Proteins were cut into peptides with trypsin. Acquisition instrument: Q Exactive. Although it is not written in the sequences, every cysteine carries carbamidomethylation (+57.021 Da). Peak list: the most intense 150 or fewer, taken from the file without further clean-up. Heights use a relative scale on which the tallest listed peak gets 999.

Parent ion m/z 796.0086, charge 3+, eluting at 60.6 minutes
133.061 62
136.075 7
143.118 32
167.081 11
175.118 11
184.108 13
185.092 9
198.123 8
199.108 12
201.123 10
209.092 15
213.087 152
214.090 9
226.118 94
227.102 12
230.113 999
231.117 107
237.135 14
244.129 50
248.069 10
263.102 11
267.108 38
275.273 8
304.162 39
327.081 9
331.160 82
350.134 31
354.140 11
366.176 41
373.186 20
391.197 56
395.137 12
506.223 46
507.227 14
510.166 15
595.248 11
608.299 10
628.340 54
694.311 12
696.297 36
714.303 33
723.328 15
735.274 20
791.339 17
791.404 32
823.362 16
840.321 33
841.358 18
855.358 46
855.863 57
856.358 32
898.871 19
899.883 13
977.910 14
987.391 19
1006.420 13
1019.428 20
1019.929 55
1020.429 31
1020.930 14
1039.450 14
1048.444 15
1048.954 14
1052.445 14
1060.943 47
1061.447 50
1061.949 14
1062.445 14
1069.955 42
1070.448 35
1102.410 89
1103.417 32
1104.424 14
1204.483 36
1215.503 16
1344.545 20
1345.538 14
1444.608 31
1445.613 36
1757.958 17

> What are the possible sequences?
DKFDSCSFDLEVHESTGTTPN
Probability: 0.99

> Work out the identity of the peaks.
133.061 y(1)
199.108 internal TP
213.087 y(2)-NH3
214.090 y(2)-NH3 13C
226.118 b(2)-H2O
227.102 b(2)-NH3
230.113 y(2)
231.117 y(2) 13C
237.135 internal VH
244.129 b(2)
248.069 internal SC
263.102 internal FD
267.108 internal HE
331.160 y(3)
350.134 internal FDS
354.140 internal HES
366.176 internal EVH
373.186 b(3)-H2O
391.197 b(3)
395.137 internal CSF
506.223 b(4)
507.227 b(4) 13C
510.166 internal FDSC
735.274 b(6)-H2O
840.321 b(7)
855.358 b(14)(2+)
855.863 b(14)(2+) 13C
856.358 b(14)(2+) 13C2
898.871 b(15)(2+)
977.910 b(17)(2+)
987.391 b(8)
1019.428 b(18)-H2O(2+)
1019.929 b(18)-NH3(2+)
1020.429 b(18)-NH3(2+) 13C
1020.930 b(18)-NH3(2+) 13C2
1069.955 b(19)-H2O(2+)
1070.448 b(19)-H2O(2+) 13C
1102.410 b(9)
1103.417 b(9) 13C
1104.424 b(9) 13C2
1215.503 b(10)
1344.545 b(11)
1345.538 b(11) 13C

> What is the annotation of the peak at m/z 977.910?
m/z 977.910, ion b(17)(2+), the first 17 residues (DKFDSCSFDLEVHESTG), charge 2+.

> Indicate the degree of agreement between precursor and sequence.
The theoretical m/z is 796.0095, which gives an error of -1.1 ppm.

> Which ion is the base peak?
That's y(2) at m/z 230.113, in other words the last 2 residues (PN), charge 1+.

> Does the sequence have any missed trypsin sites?
1 left uncut: after K2.